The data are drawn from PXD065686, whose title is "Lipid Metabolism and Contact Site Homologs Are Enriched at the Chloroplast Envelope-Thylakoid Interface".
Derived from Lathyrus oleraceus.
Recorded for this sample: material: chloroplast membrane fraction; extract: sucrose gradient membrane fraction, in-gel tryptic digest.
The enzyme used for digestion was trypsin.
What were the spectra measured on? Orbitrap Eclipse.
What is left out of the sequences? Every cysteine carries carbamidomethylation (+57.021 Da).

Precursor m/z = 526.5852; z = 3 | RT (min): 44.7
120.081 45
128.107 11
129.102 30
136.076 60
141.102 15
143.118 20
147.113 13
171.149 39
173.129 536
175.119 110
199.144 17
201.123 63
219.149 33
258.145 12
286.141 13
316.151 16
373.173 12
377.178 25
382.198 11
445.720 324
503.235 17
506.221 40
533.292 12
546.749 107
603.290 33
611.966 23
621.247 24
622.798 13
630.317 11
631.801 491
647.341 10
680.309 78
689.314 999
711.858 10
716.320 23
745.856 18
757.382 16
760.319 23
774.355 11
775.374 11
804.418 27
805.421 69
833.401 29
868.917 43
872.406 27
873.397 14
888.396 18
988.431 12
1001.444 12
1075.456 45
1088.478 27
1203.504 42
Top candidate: SLDGISDIRDESDR (0.99)
Theoretical neutral mass: 1576.7329 Da | Precursor neutral mass: 1576.734 Da
Peak identities:
175.119	y_1
377.178	y_3
506.221	y_4
621.247	y_5
445.720	y_7++
503.235	y_8++
546.749	y_9++
603.290	y_10++
631.801	y_11++
689.314	y_12++
745.856	y_13++
201.123	b_2
316.151	b_3
373.173	b_4
760.319	y_6-NH3
988.431	y_8-NH3
1075.456	y_9-NH3
622.798	y_11-H2O++
680.309	y_12-H2O++
173.129	a_2
258.145	GIS internal
286.141	LDG internal